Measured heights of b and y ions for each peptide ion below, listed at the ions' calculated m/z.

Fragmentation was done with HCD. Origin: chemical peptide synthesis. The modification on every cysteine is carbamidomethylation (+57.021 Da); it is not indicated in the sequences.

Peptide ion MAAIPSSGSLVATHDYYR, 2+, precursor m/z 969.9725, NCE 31
175.119 <3> <y1>
203.085 <28> <b2>
274.122 <100> <b3>
338.182 <1> <y2>
387.206 <5> <b4>
484.259 <1> <b5>
501.246 <14> <y3>
612.804 <1> <y10^2>
616.273 <4> <y4>
641.315 <1> <y11^2>
684.831 <3> <y12^2>
719.853 <1> <b15^2>
728.347 <3> <y13^2>
753.331 <7> <y5>
776.873 <40> <y14^2>
833.415 <2> <y15^2>
854.379 <9> <y6>
925.416 <19> <y7>
1024.485 <11> <y8>
1137.569 <5> <y9>
1224.601 <3> <y10>
1281.622 <7> <y11>
1368.654 <5> <y12>
1438.699 <1> <b15>
1455.686 <7> <y13>
1552.739 <90> <y14>

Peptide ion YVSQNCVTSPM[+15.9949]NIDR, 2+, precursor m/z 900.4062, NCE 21
175.119 <9> <y1>
263.139 <18> <b2>
290.146 <31> <y2>
478.230 <9> <b4>
592.273 <18> <b5>
661.795 <8> <y11^2>
725.824 <23> <y12^2>
752.303 <11> <b6>
761.361 <79> <y6>
769.340 <100> <y13^2>
848.393 <55> <y7>
851.372 <18> <b7>
949.441 <70> <y8>
952.419 <17> <b8>
1039.451 <11> <b9>
1048.509 <25> <y9>
1208.540 <17> <y10>
1322.583 <25> <y11>
1510.667 <13> <b13>

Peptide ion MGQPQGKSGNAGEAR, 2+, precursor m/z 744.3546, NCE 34
175.119 <10> <y1>
189.069 <3> <b2>
246.156 <4> <y2>
317.128 <11> <b3>
432.220 <4> <y4>
586.294 <100> <y12^2>
674.322 <11> <y7>
678.834 <4> <y14^2>
761.354 <35> <y8>
889.449 <10> <y9>
946.470 <30> <y10>
1074.529 <5> <y11>
1171.581 <35> <y12>

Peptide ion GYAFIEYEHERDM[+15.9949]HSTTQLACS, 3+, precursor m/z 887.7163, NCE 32
106.050 <3> <y1>
221.092 <53> <b2>
266.081 <100> <y2>
292.129 <65> <b3>
337.118 <5> <y3>
439.198 <12> <b4>
552.282 <4> <b5>
897.881 <11> <b14^2>
909.381 <11> <y15^2>
941.397 <10> <b15^2>
991.921 <5> <b16^2>
1042.444 <11> <b17^2>
1106.474 <51> <b18^2>
1111.976 <6> <y18^2>
1163.016 <22> <b19^2>
1185.510 <11> <y19^2>
1198.534 <25> <b20^2>
1221.028 <6> <y20^2>
1510.660 <4> <b12>

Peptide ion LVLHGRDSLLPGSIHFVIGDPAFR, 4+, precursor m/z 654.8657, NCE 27
175.119 <4> <y1>
213.160 <28> <b2>
245.642 <1> <y4^2>
326.244 <4> <b3>
388.208 <2> <y7^2>
396.230 <5> <b7^2>
437.743 <1> <y8^2>
439.746 <9> <b8^2>
463.303 <5> <b4>
490.277 <100> <y4>
496.288 <38> <b9^2>
504.937 <25> <y14^3>
511.277 <4> <y9^2>
532.639 <39> <b15^3>
542.631 <3> <y15^3>
552.830 <75> <b10^2>
579.806 <13> <y10^2>
581.662 <45> <b16^3>
601.356 <1> <b11^2>
605.304 <6> <y5>
614.684 <31> <b17^3>
629.867 <1> <b12^2>
636.348 <4> <y11^2>
652.379 <14> <b18^3>
662.326 <40> <y6>
671.386 <2> <b19^3>
673.383 <7> <b13^2>
679.864 <2> <y12^2>
708.375 <5> <y13^2>
709.729 <25> <b20^3>
718.720 <15> <y20^3>
729.925 <10> <b14^2>
756.902 <94> <y14^2>
764.406 <29> <y21^3>
765.758 <1> <b22^3>
775.410 <46> <y7>
798.454 <14> <b15^2>
802.101 <59> <y22^3>
813.444 <6> <y15^2>
835.124 <4> <y23^3>
871.989 <4> <b16^2>
874.478 <32> <y8>
878.484 <2> <b8>
913.502 <1> <y17^2>
921.523 <3> <b17^2>
991.568 <13> <b9>
1021.547 <19> <y9>
1064.089 <1> <b20^2>
1104.652 <18> <b10>
1158.605 <3> <y10>

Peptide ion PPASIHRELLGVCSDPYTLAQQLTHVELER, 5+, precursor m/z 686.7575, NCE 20
175.119 <1> <y1>
304.162 <1> <y2>
391.711 <2> <y6^2>
417.246 <1> <y3>
424.247 <2> <b12^3>
441.905 <1> <y11^3>
442.235 <4> <y7^2>
477.591 <5> <b13^3>
479.600 <4> <y12^3>
498.777 <2> <y8^2>
501.280 <1> <b9^2>
506.601 <2> <b14^3>
513.283 <7> <y13^3>
544.944 <48> <b15^3>
546.288 <5> <y4>
557.822 <4> <b10^2>
562.807 <5> <y9^2>
577.294 <17> <b16^3>
586.333 <5> <b11^2>
599.988 <69> <y15^3>
626.836 <17> <y10^2>
631.649 <2> <b17^3>
635.867 <19> <b12^2>
638.330 <3> <y16^3>
645.357 <3> <y5>
662.354 <48> <y11^2>
665.332 <14> <b18^3>
667.341 <3> <y17^3>
703.026 <1> <b19^3>
715.882 <7> <b13^2>
718.896 <33> <y12^2>
720.685 <3> <y18^3>
726.705 <2> <b20^3>
753.707 <1> <y19^3>
759.398 <5> <b14^2>
769.420 <63> <y13^2>
782.416 <2> <y6>
810.409 <1> <y21^3>
816.912 <100> <b15^2>
850.952 <13> <y14^2>
865.438 <10> <b16^2>
883.455 <3> <b24^3>
883.463 <3> <y7>
899.478 <51> <y15^2>
946.970 <12> <b17^2>
956.992 <4> <y16^2>
996.547 <1> <y8>
997.494 <7> <b18^2>
1000.508 <4> <y17^2>
1054.036 <1> <b19^2>
1080.523 <1> <y18^2>

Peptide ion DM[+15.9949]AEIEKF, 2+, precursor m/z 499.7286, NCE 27
166.086 <77> <y1>
263.070 <50> <b2>
294.181 <45> <y2>
334.107 <18> <b3>
423.224 <26> <y3>
442.215 <12> <y7^2>
463.149 <23> <b4>
536.308 <30> <y4>
576.233 <11> <b5>
665.350 <29> <y5>
705.276 <13> <b6>
736.388 <100> <y6>
833.371 <4> <b7>
883.423 <15> <y7>

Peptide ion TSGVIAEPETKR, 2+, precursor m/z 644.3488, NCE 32
175.119 <12> <y1>
189.087 <11> <b2>
246.108 <35> <b3>
303.214 <2> <y2>
345.177 <52> <b4>
380.203 <1> <y6^2>
404.262 <5> <y3>
415.722 <3> <y7^2>
458.261 <10> <b5>
472.264 <17> <y8^2>
521.798 <3> <y9^2>
529.298 <4> <b6>
533.304 <1> <y4>
550.309 <14> <y10^2>
557.293 <1> <b11^2>
593.825 <9> <y11^2>
630.357 <77> <y5>
658.341 <3> <b7>
759.400 <35> <y6>
830.437 <100> <y7>
943.521 <83> <y8>
1042.589 <4> <y9>
1099.611 <11> <y10>

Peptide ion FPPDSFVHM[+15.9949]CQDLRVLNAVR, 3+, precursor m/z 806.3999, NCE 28
175.119 <8> <y1>
245.128 <26> <b2>
470.806 <29> <y8^2>
672.364 <3> <y11^2>
691.309 <2> <b6>
745.882 <6> <y12^2>
790.377 <3> <b7>
814.411 <13> <y13^2>
863.946 <3> <y14^2>
937.480 <3> <y15^2>
980.996 <14> <y16^2>
1038.509 <12> <y17^2>
1087.036 <100> <y18^2>

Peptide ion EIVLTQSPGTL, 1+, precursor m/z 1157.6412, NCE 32
233.150 <18> <y2>
243.134 <50> <b2>
342.202 <82> <b3>
387.224 <100> <y4>
455.286 <15> <b4>
474.256 <46> <y5>
556.334 <25> <b5>